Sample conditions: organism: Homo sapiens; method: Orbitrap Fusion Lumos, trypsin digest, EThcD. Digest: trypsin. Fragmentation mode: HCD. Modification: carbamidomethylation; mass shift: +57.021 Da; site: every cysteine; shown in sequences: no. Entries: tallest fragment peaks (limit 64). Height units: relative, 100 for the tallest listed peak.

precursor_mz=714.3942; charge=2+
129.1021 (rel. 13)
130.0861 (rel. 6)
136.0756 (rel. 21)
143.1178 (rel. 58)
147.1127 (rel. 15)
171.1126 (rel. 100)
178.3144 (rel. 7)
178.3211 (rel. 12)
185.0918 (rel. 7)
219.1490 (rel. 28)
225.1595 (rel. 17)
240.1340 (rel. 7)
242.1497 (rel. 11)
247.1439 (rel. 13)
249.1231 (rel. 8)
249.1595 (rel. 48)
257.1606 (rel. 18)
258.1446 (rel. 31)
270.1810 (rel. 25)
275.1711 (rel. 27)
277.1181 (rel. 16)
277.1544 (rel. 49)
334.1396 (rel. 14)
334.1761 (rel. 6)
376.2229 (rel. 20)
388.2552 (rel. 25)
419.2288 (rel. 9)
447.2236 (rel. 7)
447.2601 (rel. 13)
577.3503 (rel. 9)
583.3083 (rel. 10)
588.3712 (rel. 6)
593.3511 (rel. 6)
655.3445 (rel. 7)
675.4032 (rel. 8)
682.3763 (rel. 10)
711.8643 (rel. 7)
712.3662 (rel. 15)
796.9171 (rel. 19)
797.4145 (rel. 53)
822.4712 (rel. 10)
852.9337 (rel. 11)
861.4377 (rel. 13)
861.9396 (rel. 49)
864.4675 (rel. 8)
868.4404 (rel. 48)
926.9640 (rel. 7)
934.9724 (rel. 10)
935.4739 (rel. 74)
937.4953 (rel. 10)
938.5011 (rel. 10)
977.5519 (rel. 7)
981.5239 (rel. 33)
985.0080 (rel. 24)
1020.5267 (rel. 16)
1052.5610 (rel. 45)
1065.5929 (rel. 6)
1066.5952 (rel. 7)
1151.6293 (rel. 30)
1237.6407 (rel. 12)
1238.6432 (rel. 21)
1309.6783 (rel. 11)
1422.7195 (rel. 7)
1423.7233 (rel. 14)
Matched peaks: {"y1-H2O": 129.1021, "y1-NH3": 130.0861, "imm Y": 136.0756, "y1": 147.1127, "a2": 249.1595, "b2": 277.1544, "int(YVA)": 334.1761, "b3": 376.2229, "b4": 447.2601, "y5": 583.3083, "y6": 682.3763, "y8": 868.4404, "y9": 981.5239, "y10": 1052.5610, "y11": 1151.6293}
Possible peptides:
1. LYVAIADVSSYVK, probability 0.99
Formula: C67H106N14O20
Calculated mass: 1426.7708 Da
Mass error: +2.1 ppm
Cleavages seen: 7 of 12
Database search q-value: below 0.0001
Observed mass: 1426.774 Da
Order not shown by the fragments: L1-Y2, A6-D7, S9-V12